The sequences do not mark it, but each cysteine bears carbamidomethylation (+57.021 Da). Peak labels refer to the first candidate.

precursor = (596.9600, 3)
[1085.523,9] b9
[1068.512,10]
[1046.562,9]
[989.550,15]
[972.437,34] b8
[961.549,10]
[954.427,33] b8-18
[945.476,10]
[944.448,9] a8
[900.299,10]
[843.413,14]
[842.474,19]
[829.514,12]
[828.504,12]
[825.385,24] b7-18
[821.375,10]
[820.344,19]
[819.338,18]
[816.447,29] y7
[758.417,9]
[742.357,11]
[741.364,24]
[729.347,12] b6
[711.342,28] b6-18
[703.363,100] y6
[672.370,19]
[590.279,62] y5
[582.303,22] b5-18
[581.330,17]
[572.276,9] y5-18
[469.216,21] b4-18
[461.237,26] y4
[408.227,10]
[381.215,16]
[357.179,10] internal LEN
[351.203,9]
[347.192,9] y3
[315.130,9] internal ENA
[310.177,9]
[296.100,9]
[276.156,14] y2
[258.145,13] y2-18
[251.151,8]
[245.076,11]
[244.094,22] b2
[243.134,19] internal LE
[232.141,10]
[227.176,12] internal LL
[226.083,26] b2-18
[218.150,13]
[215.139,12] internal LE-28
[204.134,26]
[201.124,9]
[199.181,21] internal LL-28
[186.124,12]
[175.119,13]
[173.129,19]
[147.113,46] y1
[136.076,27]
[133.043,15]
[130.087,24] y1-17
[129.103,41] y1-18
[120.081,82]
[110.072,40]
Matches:
1. ENSRLENELLENAEK selected as M+1 [90%]
Elemental formula: C73H122N22O30
Calculated monoisotopic mass: 1786.8697 Da
Explained intensity: 54%
Backbone bonds with an ion: 9 of 14
Organism: Homo sapiens
Order not fixed by the main ion series: E1-N2, S3-E6, N7-E8

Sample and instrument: Sample from Homo sapiens. Experimental condition: strain: HEK293T; material: cells; method: Q Exactive, data-dependent MS/MS. Cleaved with trypsin. Acquired with HCD fragmentation.